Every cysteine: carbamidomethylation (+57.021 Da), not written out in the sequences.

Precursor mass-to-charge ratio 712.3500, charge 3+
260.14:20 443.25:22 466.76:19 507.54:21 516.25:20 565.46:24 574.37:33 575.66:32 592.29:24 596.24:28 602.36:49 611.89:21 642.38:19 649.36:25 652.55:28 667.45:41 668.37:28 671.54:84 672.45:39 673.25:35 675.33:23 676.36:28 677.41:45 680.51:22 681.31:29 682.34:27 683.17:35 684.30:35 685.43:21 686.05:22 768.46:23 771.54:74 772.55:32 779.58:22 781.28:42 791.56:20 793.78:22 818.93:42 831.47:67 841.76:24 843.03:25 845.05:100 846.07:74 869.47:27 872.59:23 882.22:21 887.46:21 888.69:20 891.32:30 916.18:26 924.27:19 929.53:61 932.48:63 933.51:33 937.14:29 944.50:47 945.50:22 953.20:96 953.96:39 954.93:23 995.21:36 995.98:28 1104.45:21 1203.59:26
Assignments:
260.14  y2
466.76  y9^2
516.25  y10^2
574.37  b5
596.24  y11^2
602.36  y6
781.28  y15^2
831.47  y8
882.22  b17^2
929.53  b18-H2O^2
932.48  y9
933.51  y9 iso1
944.50  b9
945.50  b9 iso1
995.21  b19^2
1104.45  b10
1203.59  b11
ID: MLVDDVGDVCVTNDGATILK
Match probability: 0.99
Error: -0.2 ppm
Explained intensity: 28%
Bond coverage: 9 of 19
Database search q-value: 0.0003
Protein match: T-complex protein 1 subunit alpha (TCDM_02683, V5B5Q0)
Species: Trypanosoma cruzi
Neutral mass: 2134.028 Da
Order not fixed by the main ion series: M1-D5, V6-V9, N13-D14, G15-T17

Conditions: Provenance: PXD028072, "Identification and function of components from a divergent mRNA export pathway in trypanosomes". Sample source (organism): Trypanosoma cruzi Dm28c. Recorded for this sample: strain: Dm28c; treatment: pull-down bait TcSub2. The peptides result from digestion with trypsin. Instrument | LTQ Orbitrap XL ETD. Fragment masses are of low resolution, good to about 0.5 m/z.